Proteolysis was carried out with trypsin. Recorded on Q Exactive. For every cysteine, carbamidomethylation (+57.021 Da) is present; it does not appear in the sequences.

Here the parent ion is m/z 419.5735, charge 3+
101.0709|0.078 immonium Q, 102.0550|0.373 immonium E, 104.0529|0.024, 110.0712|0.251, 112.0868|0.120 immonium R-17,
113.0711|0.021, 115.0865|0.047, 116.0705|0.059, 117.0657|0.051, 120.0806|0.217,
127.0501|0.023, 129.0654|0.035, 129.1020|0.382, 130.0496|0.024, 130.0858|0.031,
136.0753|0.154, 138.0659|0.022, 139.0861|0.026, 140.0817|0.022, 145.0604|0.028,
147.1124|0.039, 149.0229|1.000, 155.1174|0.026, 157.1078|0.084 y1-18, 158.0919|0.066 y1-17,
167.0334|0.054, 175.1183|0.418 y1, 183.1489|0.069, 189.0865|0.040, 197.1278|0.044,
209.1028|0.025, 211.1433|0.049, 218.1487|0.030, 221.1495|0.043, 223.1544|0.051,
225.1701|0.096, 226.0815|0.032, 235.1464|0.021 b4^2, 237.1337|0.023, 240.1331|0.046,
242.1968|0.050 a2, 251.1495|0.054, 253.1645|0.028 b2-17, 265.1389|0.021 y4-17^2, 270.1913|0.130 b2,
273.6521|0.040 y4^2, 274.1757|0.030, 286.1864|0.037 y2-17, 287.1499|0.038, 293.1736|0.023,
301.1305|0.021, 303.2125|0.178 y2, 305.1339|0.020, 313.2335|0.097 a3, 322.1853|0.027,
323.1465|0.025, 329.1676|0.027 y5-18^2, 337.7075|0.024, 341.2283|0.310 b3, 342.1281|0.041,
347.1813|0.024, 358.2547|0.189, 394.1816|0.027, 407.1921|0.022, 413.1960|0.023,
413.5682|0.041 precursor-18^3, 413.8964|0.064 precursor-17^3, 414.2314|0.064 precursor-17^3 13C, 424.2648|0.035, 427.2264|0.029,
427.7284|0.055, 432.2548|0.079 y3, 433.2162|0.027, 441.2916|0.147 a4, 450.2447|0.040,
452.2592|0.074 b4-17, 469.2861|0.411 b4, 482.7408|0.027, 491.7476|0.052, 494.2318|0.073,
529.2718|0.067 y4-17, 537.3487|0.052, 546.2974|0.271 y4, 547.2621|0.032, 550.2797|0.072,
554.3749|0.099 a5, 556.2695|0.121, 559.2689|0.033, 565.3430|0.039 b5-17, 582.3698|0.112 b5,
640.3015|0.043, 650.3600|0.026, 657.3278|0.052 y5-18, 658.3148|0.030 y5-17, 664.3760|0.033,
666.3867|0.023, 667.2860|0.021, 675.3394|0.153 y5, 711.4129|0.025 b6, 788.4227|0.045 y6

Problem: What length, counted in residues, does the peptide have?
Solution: The peptide is 10 residues long.

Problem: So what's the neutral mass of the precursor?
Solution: Take the m/z, subtract 1.00728, multiply what remains by 3, and you get 1255.699 Da.

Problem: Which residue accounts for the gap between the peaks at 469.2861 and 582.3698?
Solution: They sit 113.0837 apart, and that matches leucine or isoleucine (L/I) (residue mass 113.0841).

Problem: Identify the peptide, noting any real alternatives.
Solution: RLAQLENEKR
Posterior probability: 99%

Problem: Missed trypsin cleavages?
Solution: 2 in total, after R1 and K9.

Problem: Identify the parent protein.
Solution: Major antigen (Bma-lfi-1.2, A0A4E9EQ38), residues 1883 to 1892 (other genes whose proteins hold it: 1).

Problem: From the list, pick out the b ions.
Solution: b2, b3, b4, b5 and b6.

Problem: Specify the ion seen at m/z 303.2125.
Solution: The ion y2 gives the peak at m/z 303.2125; it corresponds to the last 2 residues (KR), charge 1+.